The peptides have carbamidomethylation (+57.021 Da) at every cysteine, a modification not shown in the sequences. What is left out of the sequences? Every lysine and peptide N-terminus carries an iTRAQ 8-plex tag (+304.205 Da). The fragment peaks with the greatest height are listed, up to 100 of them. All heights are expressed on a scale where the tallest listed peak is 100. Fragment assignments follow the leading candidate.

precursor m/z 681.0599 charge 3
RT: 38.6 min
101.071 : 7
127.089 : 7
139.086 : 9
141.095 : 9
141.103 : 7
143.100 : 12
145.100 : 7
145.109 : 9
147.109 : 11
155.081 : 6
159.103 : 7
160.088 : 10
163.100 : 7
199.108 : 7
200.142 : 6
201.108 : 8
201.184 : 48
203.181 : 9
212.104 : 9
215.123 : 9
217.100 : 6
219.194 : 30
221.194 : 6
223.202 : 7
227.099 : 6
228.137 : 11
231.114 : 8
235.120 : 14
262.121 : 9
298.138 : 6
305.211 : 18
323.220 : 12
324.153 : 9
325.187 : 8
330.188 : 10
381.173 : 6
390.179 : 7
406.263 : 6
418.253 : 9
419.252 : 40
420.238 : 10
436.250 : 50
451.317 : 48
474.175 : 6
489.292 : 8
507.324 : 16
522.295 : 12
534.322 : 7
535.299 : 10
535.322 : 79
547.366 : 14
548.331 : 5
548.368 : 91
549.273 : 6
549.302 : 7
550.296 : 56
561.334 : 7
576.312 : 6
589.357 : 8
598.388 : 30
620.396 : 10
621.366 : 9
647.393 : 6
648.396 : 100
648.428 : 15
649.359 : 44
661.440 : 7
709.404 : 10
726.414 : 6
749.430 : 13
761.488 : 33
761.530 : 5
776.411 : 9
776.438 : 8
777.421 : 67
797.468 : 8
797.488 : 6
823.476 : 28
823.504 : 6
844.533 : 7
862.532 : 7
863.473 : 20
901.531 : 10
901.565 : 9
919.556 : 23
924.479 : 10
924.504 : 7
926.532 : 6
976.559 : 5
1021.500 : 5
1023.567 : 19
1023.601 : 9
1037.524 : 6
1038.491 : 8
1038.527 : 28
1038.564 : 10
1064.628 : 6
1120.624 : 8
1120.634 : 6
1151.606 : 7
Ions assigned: {"451.317": "y(1)+ +K", "548.368": "y(2)+ +P", "419.252": "b(1)+ +N", "550.296": "b(2)+ +M", "649.359": "b(3)+ +V", "777.421": "b(4)+ +Q", "924.504": "b(5)+ +F", "1038.527": "b(6)+ +N", "1151.606": "b(7)+ +L", "1021.500": "b(6)-NH3+", "522.295": "a(2)+", "621.366": "a(3)+", "101.071": "imm. Q", "305.211": "cleaved tag"}
Proposed sequence: NMVQFNLQTLPK
Estimated confidence: 0.99
Lower-ranked matches: -
Chemical formula: C78[13C]14H153N23[15N]2O24S
Theoretical neutral mass: 2040.1651 Da
Error: -3.6 ppm
Explained intensity: 29%
Bonds covered: 9 of 11
Source protein: Eukaryotic translation initiation factor 3 subunit D (Eif3d, O70194)
Residues: 113-124
Residues the ladder does not order: Q8-L10
Probably co-isolated: TTIENIQLPHTLLSR/3 at m/z 680.73, with b(4)+ 749.430, y(7)+ 823.476, b(5)+ 863.473, b(6)+ 976.559

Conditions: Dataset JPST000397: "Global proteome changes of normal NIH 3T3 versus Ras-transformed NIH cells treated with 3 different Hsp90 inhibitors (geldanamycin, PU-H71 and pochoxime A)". Origin (species): Mus musculus. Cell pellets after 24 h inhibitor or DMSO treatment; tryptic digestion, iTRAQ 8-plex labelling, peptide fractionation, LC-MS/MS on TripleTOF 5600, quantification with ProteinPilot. Sample conditions: material: cultured fibroblast cells; time: 24 h treatment; medium: DMEM with 10% fetal bovine serum; mixed in run: normal NIH-3T3 and Ras-transformed NIH-3T3 cells treated with vehicle (DMSO), geldanamycin, PU-H71 or pochoxime A. Proteolytic enzyme: trypsin. Acquired on TripleTOF 5600.